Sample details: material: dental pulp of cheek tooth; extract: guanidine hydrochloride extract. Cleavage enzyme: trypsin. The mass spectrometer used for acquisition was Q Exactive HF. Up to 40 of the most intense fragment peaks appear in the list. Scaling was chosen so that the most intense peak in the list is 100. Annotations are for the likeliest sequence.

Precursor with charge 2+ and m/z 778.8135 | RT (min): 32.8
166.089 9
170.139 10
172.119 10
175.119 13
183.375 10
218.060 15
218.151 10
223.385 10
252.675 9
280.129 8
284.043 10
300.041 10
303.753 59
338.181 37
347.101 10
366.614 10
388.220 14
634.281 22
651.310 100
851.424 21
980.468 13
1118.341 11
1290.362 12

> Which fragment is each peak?
175.119: y1
338.181: y2
651.310: y5
851.424: y7
980.468: y8
218.060: b2
347.101: b3
634.281: y5-NH3

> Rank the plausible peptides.
C(+57.02)GEDDETVPSEYR (almost certain)

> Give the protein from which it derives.
Calpastatin (CAST, A0A3Q2LD09), residues 397 to 409.